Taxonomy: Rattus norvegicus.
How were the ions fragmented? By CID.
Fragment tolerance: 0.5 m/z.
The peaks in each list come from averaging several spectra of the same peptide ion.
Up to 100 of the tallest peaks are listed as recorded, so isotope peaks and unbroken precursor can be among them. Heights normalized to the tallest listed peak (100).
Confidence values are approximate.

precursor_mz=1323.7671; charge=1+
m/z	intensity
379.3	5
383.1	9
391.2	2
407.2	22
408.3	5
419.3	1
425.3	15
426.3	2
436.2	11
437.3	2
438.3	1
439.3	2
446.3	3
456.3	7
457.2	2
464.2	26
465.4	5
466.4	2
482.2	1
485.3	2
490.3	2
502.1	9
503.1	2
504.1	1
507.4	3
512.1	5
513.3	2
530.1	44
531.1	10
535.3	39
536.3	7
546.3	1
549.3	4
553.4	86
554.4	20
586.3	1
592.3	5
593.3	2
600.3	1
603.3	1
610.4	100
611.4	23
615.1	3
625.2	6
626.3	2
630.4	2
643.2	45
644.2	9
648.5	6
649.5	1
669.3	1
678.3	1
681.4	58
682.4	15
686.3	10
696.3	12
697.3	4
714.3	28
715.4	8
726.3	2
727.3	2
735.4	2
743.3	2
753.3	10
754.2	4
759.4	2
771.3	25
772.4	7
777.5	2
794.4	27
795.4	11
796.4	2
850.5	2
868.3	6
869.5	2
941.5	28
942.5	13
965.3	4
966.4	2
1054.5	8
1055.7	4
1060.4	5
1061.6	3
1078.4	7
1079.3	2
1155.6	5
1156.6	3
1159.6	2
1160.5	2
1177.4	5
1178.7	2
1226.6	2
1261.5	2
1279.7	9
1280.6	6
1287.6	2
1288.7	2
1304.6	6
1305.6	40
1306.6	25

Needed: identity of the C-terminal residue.
Lysine, written K.

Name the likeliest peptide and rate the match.
Q(-17.03)GTIFLAGPPLVK
Conf.: 0.99
Alternative assignments: none close

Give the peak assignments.
383.1 [b4]; 530.1 [b5]; 531.1 [b5 iso1]; 535.3 [y5-H2O]; 536.3 [y5-H2O iso1]; 553.4 [y5]; 554.4 [y5 iso1]; 610.4 [y6]; 611.4 [y6 iso1]; 643.2 [b6]; 644.2 [b6 iso1]; 681.4 [y7]; 682.4 [y7 iso1]; 686.3 [a7]; 696.3 [b7-H2O]; 697.3 [b7-H2O iso1]; 714.3 [b7]; 715.4 [b7 iso1]; 753.3 [b8-H2O]; 754.2 [b8-H2O iso1]; 771.3 [b8]; 772.4 [b8 iso1]; 794.4 [y8]; 795.4 [y8 iso1]; 941.5 [y9]; 942.5 [y9 iso1]; 1054.5 [y10]; 1055.7 [y10 iso1]; 1155.6 [y11]; 1156.6 [y11 iso1]; 1159.6 [b12-H2O]; 1160.5 [b12-H2O iso1]; 1305.6 [prec-H2O]

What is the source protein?
Methylcrotonoyl-CoA carboxylase beta chain, mitochondrial (Mccc2, Q5XIT9), residues 236 to 248.

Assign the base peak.
Identity of m/z 610.4: y6 - the last 6 residues (GPPLVK), charge 1+.

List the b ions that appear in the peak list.
b4, b5, b6, b7 and b8.

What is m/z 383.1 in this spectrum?
The peak at m/z 383.1 is the ion b4, which here means the first 4 residues (QGTI), charge 1+.